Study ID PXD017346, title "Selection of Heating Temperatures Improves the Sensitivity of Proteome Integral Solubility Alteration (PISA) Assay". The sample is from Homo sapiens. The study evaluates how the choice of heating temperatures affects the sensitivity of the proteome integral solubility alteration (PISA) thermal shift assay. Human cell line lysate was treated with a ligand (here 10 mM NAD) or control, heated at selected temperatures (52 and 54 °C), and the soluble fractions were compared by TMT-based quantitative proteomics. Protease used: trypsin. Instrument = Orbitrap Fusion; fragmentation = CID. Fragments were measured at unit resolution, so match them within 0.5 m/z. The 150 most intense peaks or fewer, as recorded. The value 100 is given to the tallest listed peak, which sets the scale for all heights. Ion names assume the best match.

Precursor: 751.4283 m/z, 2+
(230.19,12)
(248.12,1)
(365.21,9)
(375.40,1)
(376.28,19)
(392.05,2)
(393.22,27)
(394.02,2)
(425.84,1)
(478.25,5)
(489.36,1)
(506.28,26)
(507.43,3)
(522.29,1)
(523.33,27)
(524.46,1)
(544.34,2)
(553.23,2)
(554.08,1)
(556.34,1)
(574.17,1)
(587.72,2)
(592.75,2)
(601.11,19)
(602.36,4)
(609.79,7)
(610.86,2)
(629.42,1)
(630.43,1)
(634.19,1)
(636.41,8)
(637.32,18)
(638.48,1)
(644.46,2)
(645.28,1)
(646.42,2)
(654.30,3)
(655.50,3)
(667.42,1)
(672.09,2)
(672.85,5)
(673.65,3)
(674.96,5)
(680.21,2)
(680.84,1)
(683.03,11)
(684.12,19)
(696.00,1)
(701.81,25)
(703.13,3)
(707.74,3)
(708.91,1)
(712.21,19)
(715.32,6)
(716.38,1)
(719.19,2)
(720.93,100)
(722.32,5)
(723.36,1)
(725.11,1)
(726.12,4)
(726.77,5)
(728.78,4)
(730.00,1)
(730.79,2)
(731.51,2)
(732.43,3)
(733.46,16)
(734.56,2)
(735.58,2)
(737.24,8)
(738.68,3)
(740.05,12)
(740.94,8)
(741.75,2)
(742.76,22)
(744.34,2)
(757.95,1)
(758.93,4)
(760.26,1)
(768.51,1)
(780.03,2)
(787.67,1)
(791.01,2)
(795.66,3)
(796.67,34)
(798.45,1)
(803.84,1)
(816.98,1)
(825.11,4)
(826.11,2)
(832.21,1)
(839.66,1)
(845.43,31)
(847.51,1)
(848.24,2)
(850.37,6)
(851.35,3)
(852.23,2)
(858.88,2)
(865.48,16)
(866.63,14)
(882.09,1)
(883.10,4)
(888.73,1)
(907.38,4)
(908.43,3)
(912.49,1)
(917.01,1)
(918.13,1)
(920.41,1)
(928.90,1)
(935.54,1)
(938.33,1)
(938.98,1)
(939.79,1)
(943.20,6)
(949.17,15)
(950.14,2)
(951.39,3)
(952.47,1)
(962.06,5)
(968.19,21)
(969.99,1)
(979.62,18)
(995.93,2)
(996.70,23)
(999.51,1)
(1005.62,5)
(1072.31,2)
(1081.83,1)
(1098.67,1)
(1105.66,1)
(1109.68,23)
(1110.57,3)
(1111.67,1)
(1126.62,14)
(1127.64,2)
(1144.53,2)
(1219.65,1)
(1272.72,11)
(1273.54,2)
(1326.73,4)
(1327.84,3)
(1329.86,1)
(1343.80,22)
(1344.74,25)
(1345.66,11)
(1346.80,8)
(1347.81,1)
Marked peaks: 365.21 is a1; 376.28 is y1; 393.22 is b1; 394.02 is b1 isotope; 478.25 is a2; 506.28 is b2; 507.43 is b2 isotope; 523.33 is y2; 524.46 is y2 isotope; 636.41 is y3; 637.32 is b3; 638.48 is b3 isotope; 732.43 is y4-H2O; 733.46 is y4-NH3; 734.56 is y4-NH3 isotope; 742.76 is precursor-H2O²⁺; 865.48 is y5; 979.62 is b6; 996.70 is y6; 1109.68 is y7; 1110.57 is y7 isotope; 1126.62 is b7; 1127.64 is b7 isotope
Candidate: [TMT6plex]-YLMDNLFK[TMT6plex] (confident)
Elemental formula: C65[13C]8H114N12[15N]2O17S
Monoisotopic mass: 1500.8416 Da
Precursor mass error: +0.3 ppm
Matched intensity: 30%
Protein: BCL2/adenovirus E1B 19 kDa protein-interacting protein 2 (BNIP2, Q12982)
Residues: 185-192
Protein's organism: Homo sapiens
Measured neutral mass: 1500.842 Da
Stretches of unproven order: D4-N5